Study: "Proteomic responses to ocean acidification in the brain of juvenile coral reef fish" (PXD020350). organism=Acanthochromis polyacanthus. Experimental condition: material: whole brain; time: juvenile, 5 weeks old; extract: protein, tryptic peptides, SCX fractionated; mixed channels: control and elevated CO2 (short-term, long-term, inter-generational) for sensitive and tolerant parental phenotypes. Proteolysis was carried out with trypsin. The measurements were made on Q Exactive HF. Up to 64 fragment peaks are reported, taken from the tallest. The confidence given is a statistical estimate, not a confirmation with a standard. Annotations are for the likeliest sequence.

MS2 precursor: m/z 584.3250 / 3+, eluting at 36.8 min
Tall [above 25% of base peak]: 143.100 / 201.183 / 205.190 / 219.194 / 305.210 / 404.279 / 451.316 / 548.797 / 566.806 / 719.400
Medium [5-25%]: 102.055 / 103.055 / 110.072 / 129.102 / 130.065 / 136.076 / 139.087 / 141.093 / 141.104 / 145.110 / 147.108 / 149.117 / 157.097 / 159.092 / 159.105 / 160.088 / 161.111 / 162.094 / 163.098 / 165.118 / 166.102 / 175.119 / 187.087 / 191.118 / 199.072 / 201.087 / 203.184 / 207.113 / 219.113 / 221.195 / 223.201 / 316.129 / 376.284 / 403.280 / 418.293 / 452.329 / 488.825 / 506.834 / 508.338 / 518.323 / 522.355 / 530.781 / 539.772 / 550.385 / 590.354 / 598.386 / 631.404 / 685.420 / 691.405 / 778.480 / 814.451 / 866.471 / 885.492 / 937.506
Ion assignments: 451.32 (y1 +K(+304.21)), 598.39 (y2 +F), 685.42 (y3 +S), 814.45 (y4 +E), 885.49 (y5 +A), 404.28 (b1 +(+304.21)-V), 590.35 (b2 +W), 719.40 (b3 +E), 866.47 (b4 +F), 937.51 (b5 +A), 376.28 (a1), 691.41 (a3), 102.06 (imm E), 159.09 (imm W), 305.21 (whole tag)
Rank 1: (+304.21)-VWEFAESFK(+304.21) [high]
Calculated monoisotopic mass: 1749.9551 Da | Error: -1.1 ppm | Explained intensity: 38% | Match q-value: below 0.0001 | Protein match: Dehydrogenase/reductase 12-like a (A0A3Q1EZH8) | Protein positions: 106-114 | Measured neutral mass: 1749.953 Da | Order not shown by the fragments: none